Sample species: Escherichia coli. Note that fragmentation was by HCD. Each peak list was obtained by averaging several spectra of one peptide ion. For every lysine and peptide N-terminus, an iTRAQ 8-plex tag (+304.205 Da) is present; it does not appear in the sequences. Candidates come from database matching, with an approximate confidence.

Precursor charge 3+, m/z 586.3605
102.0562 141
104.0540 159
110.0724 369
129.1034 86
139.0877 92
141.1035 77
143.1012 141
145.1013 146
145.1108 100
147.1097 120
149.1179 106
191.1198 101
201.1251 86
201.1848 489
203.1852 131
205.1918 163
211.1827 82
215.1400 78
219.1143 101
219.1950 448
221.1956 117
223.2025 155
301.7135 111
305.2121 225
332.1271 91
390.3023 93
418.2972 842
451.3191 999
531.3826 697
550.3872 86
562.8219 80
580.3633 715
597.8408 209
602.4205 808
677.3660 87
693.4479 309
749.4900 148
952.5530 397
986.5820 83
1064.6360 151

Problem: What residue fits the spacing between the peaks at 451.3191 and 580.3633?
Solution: Observed difference: 129.0442. Matching residue: glutamate (E). Residue mass: 129.0426.

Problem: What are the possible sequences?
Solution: LIAFSDLLEK
ID confidence: 0.99

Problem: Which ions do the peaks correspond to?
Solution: 451.3191 [y1]; 418.2972 [b1]; 602.4205 [b3]; 580.3633 [y2]; 531.3826 [b2]; 693.4479 [y3]; 305.2121 [whole tag]; 1064.6360 [b7]; 749.4900 [b4]; 102.0562 [imm E]; 191.1198 [internal-AF-CO]; 219.1143 [internal-AF]; 390.3023 [a1]

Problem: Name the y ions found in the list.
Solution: y1, y2 and y3.

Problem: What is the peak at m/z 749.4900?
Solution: The annotation at m/z 749.4900 is b4, which stands for the first 4 residues (LIAF), charge 1+.